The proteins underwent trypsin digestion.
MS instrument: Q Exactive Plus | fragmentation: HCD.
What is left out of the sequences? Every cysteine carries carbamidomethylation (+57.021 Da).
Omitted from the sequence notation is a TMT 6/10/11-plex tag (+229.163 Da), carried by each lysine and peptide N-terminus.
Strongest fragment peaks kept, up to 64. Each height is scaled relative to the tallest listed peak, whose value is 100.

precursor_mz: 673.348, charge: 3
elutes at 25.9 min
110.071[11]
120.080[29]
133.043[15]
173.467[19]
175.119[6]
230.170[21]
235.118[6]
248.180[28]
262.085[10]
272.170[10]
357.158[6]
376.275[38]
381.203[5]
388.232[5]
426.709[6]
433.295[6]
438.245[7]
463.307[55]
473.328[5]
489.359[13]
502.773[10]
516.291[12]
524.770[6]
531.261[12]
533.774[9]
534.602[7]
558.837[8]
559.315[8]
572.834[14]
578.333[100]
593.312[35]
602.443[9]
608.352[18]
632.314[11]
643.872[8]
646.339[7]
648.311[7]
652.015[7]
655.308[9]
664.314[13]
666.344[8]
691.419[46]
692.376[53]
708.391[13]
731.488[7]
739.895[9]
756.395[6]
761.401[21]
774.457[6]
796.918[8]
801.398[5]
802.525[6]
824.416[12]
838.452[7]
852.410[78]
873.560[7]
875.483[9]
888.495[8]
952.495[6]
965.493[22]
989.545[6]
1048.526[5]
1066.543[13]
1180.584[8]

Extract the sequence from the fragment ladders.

With a charge of 3+, the precursor at m/z 673.348 amounts to 2017.022 Da as a neutral molecule.

Reading the y ions from the C-terminus, with water plus a proton (19.018) as the start:
y1 376.275: +357.257 = K(+229.16)
y2 463.307: +87.032 = S
y3 578.333: +115.026 = a mass that would fit D
y4 691.419: +113.086 = L/I
y5 838.452: +147.033 = M(+15.99)
y6 952.495: +114.043 = N
The gap from the last y ion to the whole peptide (MH+) is 1065.53, which corresponds to a gap, left open

Here is the b series, read from the N-terminus and starting from a proton (1.007):
b? 593.312: +592.305 = a gap, left open
b? 692.376: +99.064 = V
b? 852.410: +160.034 = C(+57.02)
b? 965.493: +113.083 = L/I
b? 1066.543: +101.050 = T
b? 1180.584: +114.041 = N

Putting the steps together: [gap 592.305]VCLTNM(ox)L[gap 115.026]SK. This is not a full sequence. L = Leu or Ile.

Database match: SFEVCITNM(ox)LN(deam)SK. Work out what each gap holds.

592.305 = (tmt)-SFE (calculated 592.306)
115.026 = N(deam) (calculated 115.027)
Calculated mass 2017.027 Da; observed 2017.022 Da.

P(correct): 0.99
Interpreted peaks:
ion	m/z
imm F	120.08
imm C(cam)	133.04
whole tag	230.17
int NM(ox)	262.09
y1	376.28
y2	463.31
y3	578.33
b3	593.31
prec-CH4SO+++	652.02
y4	691.42
b4	692.38
y5-CH4SO	774.46
a5	824.42
y5	838.45
b5	852.41
y6-CH4SO	888.50
y6	952.50
b6	965.49
y7-CH4SO	989.55
b7-H2O	1048.53
b7	1066.54
b8	1180.58